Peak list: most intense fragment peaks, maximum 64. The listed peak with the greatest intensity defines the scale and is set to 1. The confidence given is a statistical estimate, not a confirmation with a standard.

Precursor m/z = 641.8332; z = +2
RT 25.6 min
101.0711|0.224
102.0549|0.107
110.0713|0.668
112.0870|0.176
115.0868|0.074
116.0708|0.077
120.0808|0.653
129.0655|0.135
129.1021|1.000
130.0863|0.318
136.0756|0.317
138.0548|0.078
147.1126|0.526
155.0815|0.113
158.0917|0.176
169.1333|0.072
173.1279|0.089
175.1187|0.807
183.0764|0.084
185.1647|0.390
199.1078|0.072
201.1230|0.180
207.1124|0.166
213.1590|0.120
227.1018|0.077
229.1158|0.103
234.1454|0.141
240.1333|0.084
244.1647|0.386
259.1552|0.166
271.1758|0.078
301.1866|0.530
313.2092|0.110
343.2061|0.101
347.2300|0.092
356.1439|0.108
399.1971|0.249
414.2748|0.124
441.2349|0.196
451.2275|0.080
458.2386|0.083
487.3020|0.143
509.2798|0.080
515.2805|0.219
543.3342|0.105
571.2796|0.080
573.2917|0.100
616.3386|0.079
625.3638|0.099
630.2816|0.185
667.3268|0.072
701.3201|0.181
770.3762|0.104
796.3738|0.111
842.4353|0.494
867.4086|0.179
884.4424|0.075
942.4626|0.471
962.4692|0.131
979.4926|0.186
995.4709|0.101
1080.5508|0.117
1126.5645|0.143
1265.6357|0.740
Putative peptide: RFHPEEAQLR
Assignment confidence: 99%
Modifications: none; Elemental formula: C56H87N19O16; Theoretical neutral mass: 1281.6578 Da; Intensity explained: 36%; Cleavages seen: 8 of 9; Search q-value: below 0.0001; Neutral mass: 1281.652 Da
Annotated peaks: 175.1187 -> y1; 487.3020 -> y4; 616.3386 -> y5; 842.4353 -> y7; 979.4926 -> y8; 1126.5645 -> y9; 441.2349 -> b3; 667.3268 -> b5; 796.3738 -> b6; 867.4086 -> b7; 995.4709 -> b8; 158.0917 -> y1-NH3; 271.1758 -> y2-NH3; 962.4692 -> y8-NH3; 356.1439 -> int PEE; 101.0711 -> Q immonium; 102.0549 -> E immonium; 110.0713 -> H immonium; 112.0870 -> R-NH3 immonium; 120.0808 -> F immonium

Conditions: Taxonomy: Schistosoma mansoni. Experimental condition: material: male head; time: adult, 45 days after mouse infection; sex: male. The digestion used trypsin.